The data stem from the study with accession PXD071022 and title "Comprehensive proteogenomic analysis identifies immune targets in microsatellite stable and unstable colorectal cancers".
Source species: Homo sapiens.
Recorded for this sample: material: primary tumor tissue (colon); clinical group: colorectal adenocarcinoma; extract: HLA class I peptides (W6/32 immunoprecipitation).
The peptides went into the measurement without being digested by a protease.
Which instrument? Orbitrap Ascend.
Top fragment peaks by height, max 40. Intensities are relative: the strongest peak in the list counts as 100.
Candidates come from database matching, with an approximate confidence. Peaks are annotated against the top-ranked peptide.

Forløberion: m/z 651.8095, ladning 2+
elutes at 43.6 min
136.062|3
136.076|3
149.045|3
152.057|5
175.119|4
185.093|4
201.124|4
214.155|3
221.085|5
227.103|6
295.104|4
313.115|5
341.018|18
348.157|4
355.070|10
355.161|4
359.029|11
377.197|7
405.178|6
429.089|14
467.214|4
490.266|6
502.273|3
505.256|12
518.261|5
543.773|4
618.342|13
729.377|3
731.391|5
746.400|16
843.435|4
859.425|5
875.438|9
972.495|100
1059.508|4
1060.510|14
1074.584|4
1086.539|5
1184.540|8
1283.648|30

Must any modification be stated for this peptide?
None to report.

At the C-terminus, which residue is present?
Arginine, written R.

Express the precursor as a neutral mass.
It comes to 1301.604 Da, via (m/z − 1.00728) × 2.

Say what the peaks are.
175.12 y1 +R, 377.20 y3 +AM, 505.26 y4 +Q, 618.34 y5 +L, 746.40 y6 +Q, 875.44 y7 +E, 972.50 y8 +P, 1086.54 y9 +N, 543.77 y9++, 729.38 y6-NH3, 313.12 b3-H2O, 227.10 int PE, 355.16 int PEQ

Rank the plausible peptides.
ESNPEQLQAMR (very high, 99%)

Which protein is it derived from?
Helicase MOV-10 (MOV10, Q9HCE1), residues 498 to 508.

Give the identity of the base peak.
m/z 972.495 = y8; the last 8 residues (PEQLQAMR), charge 1+.

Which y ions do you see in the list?
y1, y3, y4, y5, y6, y7, y8 and y9.

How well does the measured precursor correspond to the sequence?
m/z (calc) = 651.8090; error = +0.8 ppm.